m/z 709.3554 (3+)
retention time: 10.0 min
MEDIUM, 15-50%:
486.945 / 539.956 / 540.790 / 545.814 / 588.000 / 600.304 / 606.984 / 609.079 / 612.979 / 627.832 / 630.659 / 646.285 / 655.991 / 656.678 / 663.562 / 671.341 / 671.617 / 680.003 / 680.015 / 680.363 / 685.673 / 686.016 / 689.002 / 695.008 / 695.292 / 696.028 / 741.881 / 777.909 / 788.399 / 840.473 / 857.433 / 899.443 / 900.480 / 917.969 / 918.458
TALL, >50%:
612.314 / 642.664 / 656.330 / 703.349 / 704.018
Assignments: 899.44: y17(2+), 642.66: y18(3+) +K, 685.67: y19(3+) +E, 545.81: b10(2+), 741.88: b13(2+) +YTQ, 917.97: b17(2+), 703.35: parent-18(3+)
Hits: {"AEKPKNAIHTYTQAGSHMAA": "60%"}
Observed mass: 2125.044 Da

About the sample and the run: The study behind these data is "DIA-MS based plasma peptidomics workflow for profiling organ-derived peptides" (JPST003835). Source species: Mus musculus. Experimental condition: material: liver; extract: endogenous peptide extract. Undigested sample; no protease applied. Instrument for these spectra: timsTOF HT.